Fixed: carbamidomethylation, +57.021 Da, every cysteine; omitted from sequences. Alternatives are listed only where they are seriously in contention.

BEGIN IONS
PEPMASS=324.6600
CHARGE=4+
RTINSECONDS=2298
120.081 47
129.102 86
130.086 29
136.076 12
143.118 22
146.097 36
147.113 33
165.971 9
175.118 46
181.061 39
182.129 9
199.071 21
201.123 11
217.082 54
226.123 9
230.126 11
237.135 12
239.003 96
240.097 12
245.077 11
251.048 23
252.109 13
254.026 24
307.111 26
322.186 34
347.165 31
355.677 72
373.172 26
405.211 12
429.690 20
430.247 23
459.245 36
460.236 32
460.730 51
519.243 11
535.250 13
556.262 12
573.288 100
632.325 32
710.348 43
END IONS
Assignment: IDEQVHNHFR with an M+1 precursor
P(correct): 0.85
Alternative assignments: something unlisted (0.15)
Molecular formula: C56H83N19O17
Monoisotopic mass: 1293.6214 Da
Share of listed intensity explained: 48%
Cleavages seen: 6 of 9
From protein: TBC1 domain family member 22B (TBC1D22B, Q9NU19)
Protein positions: 387-396
Taxon: Homo sapiens
Precursor neutral mass: 1294.611 Da (M+1 peak)
Stretches of unproven order: I1-Q4
Identified fragments:
120.08 → imm F
175.12 → y1+
201.12 → a2+
217.08 → internal-DE-CO
230.13 → y3++
237.14 → internal-VH
245.08 → internal-DE
252.11 → internal-HN
322.19 → y2+
347.17 → y5-NH3++
355.68 → y5++
405.21 → y6++
459.25 → y3+
460.73 → y7-NH3++
556.26 → y4-NH3+
573.29 → y4+
710.35 → y5+

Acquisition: Sample origin: Homo sapiens. Conditions of this sample: run type: fraction series; strain: HEK293; material: cells; dose: 250 µg peptide; fraction: 05. The sample was digested using trypsin. The technique used to fragment the peptides was HCD.